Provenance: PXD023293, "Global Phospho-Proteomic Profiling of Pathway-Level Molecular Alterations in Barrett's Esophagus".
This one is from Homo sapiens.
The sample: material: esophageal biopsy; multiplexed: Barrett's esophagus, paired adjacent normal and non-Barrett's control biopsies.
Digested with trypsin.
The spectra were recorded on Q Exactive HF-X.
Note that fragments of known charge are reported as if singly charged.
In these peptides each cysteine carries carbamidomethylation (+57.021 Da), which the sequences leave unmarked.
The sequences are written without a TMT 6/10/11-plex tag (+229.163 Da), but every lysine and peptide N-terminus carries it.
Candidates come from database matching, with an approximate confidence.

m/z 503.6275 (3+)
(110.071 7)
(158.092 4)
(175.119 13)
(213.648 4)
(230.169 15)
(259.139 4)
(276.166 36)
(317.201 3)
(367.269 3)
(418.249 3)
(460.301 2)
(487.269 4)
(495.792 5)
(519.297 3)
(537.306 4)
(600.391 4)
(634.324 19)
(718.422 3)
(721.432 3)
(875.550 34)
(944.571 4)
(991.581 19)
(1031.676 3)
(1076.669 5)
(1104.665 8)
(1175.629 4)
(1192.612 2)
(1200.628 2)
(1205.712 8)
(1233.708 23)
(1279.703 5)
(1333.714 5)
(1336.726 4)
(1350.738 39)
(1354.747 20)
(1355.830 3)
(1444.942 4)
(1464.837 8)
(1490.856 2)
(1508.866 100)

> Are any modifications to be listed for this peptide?
Yes, this peptide has deamidation on N4.

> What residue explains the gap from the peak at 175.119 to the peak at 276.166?
Observed 101.047, residue mass 101.048, matched to threonine (T).

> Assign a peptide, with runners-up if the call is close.
STTN[+0.9840]KLETR
Conf.: 99%
Other candidates: none in contention

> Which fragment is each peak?
175.119 → y1+
276.166 → y2+
875.550 → y5+
495.792 → y6++
317.201 → b1+
418.249 → b2+
519.297 → b3+
634.324 → b4+
991.581 → b5+
1104.665 → b6+
1233.708 → b7+
158.092 → y1-NH3+
259.139 → y2-NH3+
537.306 → y7-H2O++
1076.669 → a6+
1205.712 → a7+
1508.866 → precursor+
600.391 → internal-KLE
230.169 → cleaved tag

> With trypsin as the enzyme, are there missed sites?
Cleavage was missed after K5, for a total of 1.